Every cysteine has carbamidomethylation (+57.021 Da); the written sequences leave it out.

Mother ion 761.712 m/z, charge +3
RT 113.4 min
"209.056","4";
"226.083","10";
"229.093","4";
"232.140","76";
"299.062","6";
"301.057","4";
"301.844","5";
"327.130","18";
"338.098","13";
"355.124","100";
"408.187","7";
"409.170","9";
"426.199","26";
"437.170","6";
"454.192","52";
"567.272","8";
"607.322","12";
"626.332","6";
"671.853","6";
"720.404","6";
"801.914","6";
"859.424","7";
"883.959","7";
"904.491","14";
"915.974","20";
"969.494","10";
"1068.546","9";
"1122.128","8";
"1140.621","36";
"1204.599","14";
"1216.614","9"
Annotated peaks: b3 = 355.124, y2 = 232.140, b4 = 454.192, y10-CH4SO = 1140.621, a4 = 426.199, a3 = 327.130, y8-CH4SO = 904.491, y10 = 1204.599, b3-NH3 = 338.098, y5 = 607.322, b2 = 226.083, b5 = 567.272, b4-NH3 = 437.170, y6 = 720.404, b2-NH3 = 209.056
Sequences that fit:
1. [-17.0265]-QNEVLDIFHHVM[+15.9949]TIFLDGR	0.90
Molecular formula: C103H155N27O30S; Share of listed intensity explained: 76%; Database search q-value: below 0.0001; Species: Sordaria macrospora; Neutral mass: 2282.114 Da; Stretches of unproven order: Q1-N2, D6-H9, H10-T13, F15-D17, G18-R19

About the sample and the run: The sample analysed here came from Sordaria macrospora. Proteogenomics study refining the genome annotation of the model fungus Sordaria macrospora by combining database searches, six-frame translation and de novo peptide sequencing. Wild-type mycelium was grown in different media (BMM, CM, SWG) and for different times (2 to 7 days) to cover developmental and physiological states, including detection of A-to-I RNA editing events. Sample conditions: strain: R19027 (wild type); genotype: wild type; genome: PRJNA391581; material: mycelium; time: 7 days; medium: BMM liquid medium; method: trypsin digestion, pH 8. The digest was prepared with trypsin.